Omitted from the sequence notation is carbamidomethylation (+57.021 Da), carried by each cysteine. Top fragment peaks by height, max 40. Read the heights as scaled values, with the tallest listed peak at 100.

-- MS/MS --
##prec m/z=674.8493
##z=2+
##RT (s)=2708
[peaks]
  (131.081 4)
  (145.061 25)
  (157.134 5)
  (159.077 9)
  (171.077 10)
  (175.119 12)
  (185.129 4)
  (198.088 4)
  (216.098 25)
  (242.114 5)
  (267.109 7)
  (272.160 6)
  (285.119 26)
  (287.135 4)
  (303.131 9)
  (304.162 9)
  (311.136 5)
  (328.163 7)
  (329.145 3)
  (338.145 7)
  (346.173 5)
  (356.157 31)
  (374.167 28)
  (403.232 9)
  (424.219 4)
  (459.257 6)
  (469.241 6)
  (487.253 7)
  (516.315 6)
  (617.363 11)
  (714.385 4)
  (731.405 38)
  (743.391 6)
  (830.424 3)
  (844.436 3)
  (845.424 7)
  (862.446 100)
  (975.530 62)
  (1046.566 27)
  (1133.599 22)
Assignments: 175.119 y1 | 304.162 y2 | 403.232 y3 | 516.315 y4 | 617.363 y5 | 731.405 y6 | 862.446 y7 | 975.530 y8 | 1046.566 y9 | 1133.599 y10 | 145.061 b2 | 216.098 b3 | 303.131 b4 | 374.167 b5 | 487.253 b6 | 287.135 y2-NH3 | 714.385 y6-NH3 | 844.436 y7-H2O | 845.424 y7-NH3 | 198.088 b3-H2O | 285.119 b4-H2O | 356.157 b5-H2O | 469.241 b6-H2O | 346.173 a5 | 459.257 a6 | 131.081 internal-AS-CO | 157.134 internal-AI-CO | 159.077 internal-AS | 185.129 internal-AI | 272.160 internal-SAI
Leading candidate: SGASAIMNTLVER
Est. probability: 99%
Molecular formula: C55H97N17O20S
Explained intensity: 90%
Bond coverage: 11 of 12
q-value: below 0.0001
Protein match: Virulence plasmid A protein (GPY51_13260, A0A6L9JSS2)
Measured neutral mass: 1347.684 Da

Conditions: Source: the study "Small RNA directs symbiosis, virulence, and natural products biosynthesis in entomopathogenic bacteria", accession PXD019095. The biological source of the sample is Photorhabdus laumondii. The digest was prepared with trypsin. What were the spectra measured on? Q Exactive.